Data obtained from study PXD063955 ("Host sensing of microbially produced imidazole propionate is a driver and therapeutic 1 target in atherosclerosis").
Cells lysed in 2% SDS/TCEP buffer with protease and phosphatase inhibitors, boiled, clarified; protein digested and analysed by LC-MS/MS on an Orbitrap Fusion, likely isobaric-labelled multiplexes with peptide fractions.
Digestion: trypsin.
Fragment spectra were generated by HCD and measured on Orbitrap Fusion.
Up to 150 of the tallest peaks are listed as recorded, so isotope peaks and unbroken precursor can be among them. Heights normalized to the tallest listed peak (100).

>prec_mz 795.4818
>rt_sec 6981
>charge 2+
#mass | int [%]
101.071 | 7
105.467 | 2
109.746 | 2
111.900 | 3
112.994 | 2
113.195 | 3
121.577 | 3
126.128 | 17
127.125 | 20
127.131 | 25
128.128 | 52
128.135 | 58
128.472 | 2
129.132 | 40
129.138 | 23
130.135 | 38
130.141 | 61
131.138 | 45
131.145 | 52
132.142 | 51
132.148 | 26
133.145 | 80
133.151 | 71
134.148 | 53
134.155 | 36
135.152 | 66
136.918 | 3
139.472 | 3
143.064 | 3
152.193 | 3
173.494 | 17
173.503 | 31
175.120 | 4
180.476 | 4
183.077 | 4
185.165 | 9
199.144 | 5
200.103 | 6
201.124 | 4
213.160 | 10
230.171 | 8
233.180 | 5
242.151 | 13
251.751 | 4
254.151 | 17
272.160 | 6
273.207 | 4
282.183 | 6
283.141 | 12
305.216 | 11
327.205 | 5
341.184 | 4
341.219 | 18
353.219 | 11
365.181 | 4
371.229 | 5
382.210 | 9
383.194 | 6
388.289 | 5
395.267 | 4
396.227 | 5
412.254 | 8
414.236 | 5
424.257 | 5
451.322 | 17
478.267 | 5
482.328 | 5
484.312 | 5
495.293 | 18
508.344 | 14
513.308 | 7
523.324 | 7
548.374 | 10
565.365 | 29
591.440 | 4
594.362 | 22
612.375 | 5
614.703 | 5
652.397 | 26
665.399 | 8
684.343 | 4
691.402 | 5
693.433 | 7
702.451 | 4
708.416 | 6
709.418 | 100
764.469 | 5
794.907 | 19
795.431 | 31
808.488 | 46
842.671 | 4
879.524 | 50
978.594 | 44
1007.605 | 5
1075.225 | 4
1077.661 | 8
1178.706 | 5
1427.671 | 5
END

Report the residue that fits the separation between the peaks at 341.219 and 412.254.
The separation is 71.035, consistent with alanine (A) at residue mass 71.037.

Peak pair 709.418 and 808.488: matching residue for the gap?
Difference 99.070, in line with valine (V) (residue mass 99.068).

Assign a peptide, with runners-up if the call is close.
VLQATVVAVGSGGK[TMTpro], probability 99%

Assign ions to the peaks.
m/z 451.322: y1 +K[TMTpro]
m/z 508.344: y2 +G
m/z 565.365: y3 +G
m/z 652.397: y4 +S
m/z 709.418: y5 +G
m/z 808.488: y6 +V
m/z 879.524: y7 +A
m/z 978.594: y8 +V
m/z 1077.661: y9 +V
m/z 1178.706: y10 +T
m/z 213.160: b2 +VL
m/z 341.219: b3 +Q
m/z 412.254: b4 +A
m/z 513.308: b5 +T
m/z 612.375: b6 +V
m/z 691.402: y5-H2O
m/z 495.293: b5-H2O
m/z 594.362: b6-H2O
m/z 693.433: b7-H2O
m/z 764.469: b8-H2O
m/z 185.165: a2
m/z 199.144: internal-VV
m/z 200.103: internal-QA
m/z 201.124: internal-TV
m/z 242.151: internal-LQ
m/z 254.151: internal-ATV-H2O
m/z 272.160: internal-ATV
m/z 327.205: internal-VAVG
m/z 371.229: internal-ATVV
m/z 414.236: internal-LQAT
m/z 101.071: immonium Q
m/z 305.216: tag ion
m/z 126.128: tag reporter
m/z 127.125: tag reporter
m/z 127.131: tag reporter
m/z 128.128: tag reporter
m/z 128.135: tag reporter
m/z 129.132: tag reporter
m/z 129.138: tag reporter
m/z 130.135: tag reporter
m/z 130.141: tag reporter
m/z 131.138: tag reporter
m/z 131.145: tag reporter
m/z 132.142: tag reporter
m/z 132.148: tag reporter
m/z 133.145: tag reporter
m/z 133.151: tag reporter
m/z 134.148: tag reporter
m/z 134.155: tag reporter
m/z 135.152: tag reporter

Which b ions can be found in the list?
b2, b3, b4, b5 and b6.

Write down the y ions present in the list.
y1, y2, y3, y4, y5, y6, y7, y8, y9 and y10.